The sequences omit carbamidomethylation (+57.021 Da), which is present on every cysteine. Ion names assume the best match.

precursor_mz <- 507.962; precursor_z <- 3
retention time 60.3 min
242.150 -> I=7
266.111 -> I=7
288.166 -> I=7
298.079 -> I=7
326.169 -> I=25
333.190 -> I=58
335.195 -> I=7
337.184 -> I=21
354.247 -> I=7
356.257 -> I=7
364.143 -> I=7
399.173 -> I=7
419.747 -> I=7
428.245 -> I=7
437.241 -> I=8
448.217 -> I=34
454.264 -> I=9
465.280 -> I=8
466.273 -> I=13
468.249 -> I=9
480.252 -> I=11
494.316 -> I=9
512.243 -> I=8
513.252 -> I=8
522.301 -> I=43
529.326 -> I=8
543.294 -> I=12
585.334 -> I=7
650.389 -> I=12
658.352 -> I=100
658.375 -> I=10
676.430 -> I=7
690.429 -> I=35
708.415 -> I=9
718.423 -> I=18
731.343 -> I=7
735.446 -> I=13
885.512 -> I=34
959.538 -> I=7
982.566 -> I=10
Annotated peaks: 333.190: y2 +WK, 448.217: y3 +D, 658.352: y5 +PL, 885.512: y7 +VK, 982.566: y8 +P, 242.150: b2 +QL, 543.294: y4-H2O, 465.280: b4-H2O, 522.301: b5-H2O, 718.423: b7-H2O, 529.326: b10-NH3^2, 326.169: int PLD, 454.264: int KPLD
Proposed sequence: QLLQGPVKPLDWK
How sure: firm
Mods: none
Molecular formula: C72H116N18O18
Theoretical neutral mass: 1520.8715 Da
Cleavages seen: 6 of 12
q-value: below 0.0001
Precursor neutral mass: 1520.864 Da
Stretches of unproven order: Q1-L2, L3-G5, V7-K8, P9-L10, W12-K13

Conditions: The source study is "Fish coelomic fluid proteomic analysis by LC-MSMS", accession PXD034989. Protease used: trypsin. MS instrument: timsTOF Pro.